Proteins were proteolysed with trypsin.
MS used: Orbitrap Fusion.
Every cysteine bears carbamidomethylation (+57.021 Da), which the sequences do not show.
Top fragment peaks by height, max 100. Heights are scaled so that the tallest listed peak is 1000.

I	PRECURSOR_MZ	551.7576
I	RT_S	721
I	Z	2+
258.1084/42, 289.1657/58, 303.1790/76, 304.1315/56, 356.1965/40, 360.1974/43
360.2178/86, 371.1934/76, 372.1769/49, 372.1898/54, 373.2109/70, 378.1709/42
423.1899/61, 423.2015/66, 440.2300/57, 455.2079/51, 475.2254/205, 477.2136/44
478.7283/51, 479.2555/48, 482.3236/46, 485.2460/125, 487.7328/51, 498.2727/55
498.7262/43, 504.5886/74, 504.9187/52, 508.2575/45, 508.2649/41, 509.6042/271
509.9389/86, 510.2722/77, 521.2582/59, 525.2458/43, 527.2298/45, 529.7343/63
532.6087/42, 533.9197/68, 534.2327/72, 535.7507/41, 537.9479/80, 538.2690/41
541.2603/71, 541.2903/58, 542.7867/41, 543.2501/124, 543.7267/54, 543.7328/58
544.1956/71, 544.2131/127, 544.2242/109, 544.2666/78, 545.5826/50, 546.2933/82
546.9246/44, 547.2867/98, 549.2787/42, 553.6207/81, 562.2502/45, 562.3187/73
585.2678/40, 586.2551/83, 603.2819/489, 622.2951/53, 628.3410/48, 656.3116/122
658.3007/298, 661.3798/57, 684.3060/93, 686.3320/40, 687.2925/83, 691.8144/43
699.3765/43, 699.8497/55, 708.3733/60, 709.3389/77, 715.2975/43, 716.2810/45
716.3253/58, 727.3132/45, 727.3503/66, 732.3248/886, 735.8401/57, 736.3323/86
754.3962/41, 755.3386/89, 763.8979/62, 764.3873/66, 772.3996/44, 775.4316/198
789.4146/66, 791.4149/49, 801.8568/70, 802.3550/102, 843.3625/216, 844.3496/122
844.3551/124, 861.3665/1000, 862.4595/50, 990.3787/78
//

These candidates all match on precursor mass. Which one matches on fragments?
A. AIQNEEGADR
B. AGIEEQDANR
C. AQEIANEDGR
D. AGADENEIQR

AGIEEQDANR (B). Match counts for b and y ions: 0 for A, 8 for B, 0 for C and 2 for D.

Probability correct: 99%
Peak annotations: y2 289.1657, y3 360.1974, y4 475.2254, y5 603.2819, y6 732.3248, y7 861.3665, y8^2 487.7328, b4 371.1934, y5-H2O 585.2678, y5-NH3 586.2551, y6-NH3 715.2975, y7-H2O 843.3625, y7-NH3 844.3496, y8-H2O^2 478.7283, p-NH3^2 543.2501, int(IEE) 372.1769